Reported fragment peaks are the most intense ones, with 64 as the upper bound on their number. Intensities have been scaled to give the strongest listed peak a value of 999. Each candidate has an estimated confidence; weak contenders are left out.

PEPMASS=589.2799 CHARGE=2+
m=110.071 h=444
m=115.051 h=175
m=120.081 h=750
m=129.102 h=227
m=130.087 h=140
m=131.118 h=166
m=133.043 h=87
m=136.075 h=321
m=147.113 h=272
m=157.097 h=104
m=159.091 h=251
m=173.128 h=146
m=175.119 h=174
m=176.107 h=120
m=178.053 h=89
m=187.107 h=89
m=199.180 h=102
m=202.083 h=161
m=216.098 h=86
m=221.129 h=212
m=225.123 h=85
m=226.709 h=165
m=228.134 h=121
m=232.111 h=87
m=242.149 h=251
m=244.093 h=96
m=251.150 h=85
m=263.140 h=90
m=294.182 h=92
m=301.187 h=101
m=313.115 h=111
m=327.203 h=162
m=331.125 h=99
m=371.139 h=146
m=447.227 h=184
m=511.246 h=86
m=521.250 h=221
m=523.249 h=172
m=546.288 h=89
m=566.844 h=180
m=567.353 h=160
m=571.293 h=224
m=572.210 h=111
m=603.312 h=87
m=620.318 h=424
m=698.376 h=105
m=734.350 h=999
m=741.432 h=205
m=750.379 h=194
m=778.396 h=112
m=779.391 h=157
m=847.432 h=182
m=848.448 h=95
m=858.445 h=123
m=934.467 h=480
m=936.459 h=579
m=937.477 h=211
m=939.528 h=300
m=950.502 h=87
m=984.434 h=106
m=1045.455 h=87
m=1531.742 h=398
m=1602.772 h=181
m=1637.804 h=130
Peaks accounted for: b2 115.051; imm(F) 120.081; y1-H2O 129.102; y1-NH3 130.087; imm(Y) 136.075; y1 147.113; a3 216.098; b3 244.093; y2 294.182; b4-H2O 313.115; b4 331.125; y9-H2O 2+ 523.249; y5 571.293; y6 734.350; y7 847.432; y8 934.467
Peptide: GGESIYGGYFK, high, 99%
Mods: none | Elemental formula: C55H76N12O17 | Calculated mass: 1176.5451 Da | Mass error: +0.1 ppm | Bond coverage: 7 of 10 | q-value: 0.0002 | Taxon: Homo sapiens | Measured neutral mass: 1176.545 Da | Order taken from the database: G7-Y9

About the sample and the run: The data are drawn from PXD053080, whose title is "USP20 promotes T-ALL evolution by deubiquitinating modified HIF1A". The material is from Homo sapiens. Conditions of this sample: material: cell lysate immunoprecipitate; genotype: USP20-Flag overexpression; treatment: anti-Flag (USP20-Flag) pull-down. The peptides come from proteins digested with trypsin. Spectrometer: Orbitrap Exploris 480. Fragment peaks have been charge-reduced to 1+ wherever their charge could be determined.